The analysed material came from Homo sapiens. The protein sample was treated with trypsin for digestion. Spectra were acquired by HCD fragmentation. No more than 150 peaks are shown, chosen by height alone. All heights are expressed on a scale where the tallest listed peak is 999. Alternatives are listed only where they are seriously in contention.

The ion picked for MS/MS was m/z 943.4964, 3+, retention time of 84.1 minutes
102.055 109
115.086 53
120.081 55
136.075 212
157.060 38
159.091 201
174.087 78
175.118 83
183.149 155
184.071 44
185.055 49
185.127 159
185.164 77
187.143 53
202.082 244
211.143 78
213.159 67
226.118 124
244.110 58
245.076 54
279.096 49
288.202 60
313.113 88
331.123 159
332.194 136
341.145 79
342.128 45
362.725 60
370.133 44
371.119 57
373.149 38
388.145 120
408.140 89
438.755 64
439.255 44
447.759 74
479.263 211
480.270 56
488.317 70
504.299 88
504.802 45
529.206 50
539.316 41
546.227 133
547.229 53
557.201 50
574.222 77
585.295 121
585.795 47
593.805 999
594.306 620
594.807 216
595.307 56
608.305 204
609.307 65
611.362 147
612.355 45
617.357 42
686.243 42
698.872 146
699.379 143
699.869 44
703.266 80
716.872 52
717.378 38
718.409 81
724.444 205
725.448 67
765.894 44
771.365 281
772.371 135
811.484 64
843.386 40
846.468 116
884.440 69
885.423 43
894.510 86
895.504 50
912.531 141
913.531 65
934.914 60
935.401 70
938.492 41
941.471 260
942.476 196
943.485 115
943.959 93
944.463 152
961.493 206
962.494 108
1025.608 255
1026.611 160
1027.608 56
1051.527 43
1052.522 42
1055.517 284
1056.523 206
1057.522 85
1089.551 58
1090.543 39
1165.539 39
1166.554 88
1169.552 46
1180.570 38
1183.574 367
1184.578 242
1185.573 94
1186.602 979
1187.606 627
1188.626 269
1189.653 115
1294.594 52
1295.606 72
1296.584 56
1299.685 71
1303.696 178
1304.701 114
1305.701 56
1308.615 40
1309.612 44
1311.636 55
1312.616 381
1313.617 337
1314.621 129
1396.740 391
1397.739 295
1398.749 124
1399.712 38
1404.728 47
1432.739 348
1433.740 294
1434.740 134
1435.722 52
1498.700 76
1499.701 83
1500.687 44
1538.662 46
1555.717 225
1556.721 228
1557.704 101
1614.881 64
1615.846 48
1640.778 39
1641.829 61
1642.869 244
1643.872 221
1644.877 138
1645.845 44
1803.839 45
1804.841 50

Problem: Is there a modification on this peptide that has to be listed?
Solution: No reportable modification.

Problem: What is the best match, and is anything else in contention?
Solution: RNGLGLISTIYDEPLPQDQTESLLR
Estimated confidence: very high, 99%

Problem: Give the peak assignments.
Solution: 593.81 is y10²⁺, 1186.60 is y10, 1187.61 is y10+i, 594.31 is y10²⁺+i, 1396.74 is y12, 1432.74 is b13, 1397.74 is y12+i, 1433.74 is b13+i, 1025.61 is b10, 1642.87 is b15, 1643.87 is b15+i, 594.81 is y10²⁺+2i, 136.08 is immonium Y, 961.49 is y8, 724.44 is b7, 1303.70 is b12, 1026.61 is b10+i, 183.15 is internal PL-CO, 611.36 is b6, 698.87 is y12²⁺, 699.38 is y12²⁺+i, 912.53 is b9, 1644.88 is b15+2i, 1434.74 is b13+2i, 1398.75 is y12+2i, 226.12 is internal PQ, 585.30 is y10-NH3²⁺, 846.47 is y7, 1304.70 is b12+i, 102.06 is immonium E, 962.49 is y8+i, 408.14 is internal YDE, 504.30 is b10-H2O²⁺, 894.51 is b9-H2O, 175.12 is y1, 718.41 is y6, 341.15 is internal PQD, 211.14 is internal PL, 447.76 is b9-H2O²⁺, 1299.69 is y11, 488.32 is y4, 725.45 is b7+i, 913.53 is b9+i, 1614.88 is a15, 362.73 is b7²⁺, 288.20 is y2, 1089.55 is y9, 1027.61 is b10+2i, 595.31 is y10²⁺+3i, 1305.70 is b12+2i, 245.08 is internal DE, 716.87 is b13²⁺, 279.10 is internal YD, 585.80 is y10-NH3²⁺+i, 342.13 is internal DEP, 504.80 is b10-H2O²⁺+i, 617.36 is y5, 717.38 is b13²⁺+i

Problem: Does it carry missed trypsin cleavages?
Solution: The count is 1, after R1.

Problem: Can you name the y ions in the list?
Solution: y1, y2, y4, y5, y6, y7, y8, y9, y10, y11 and y12.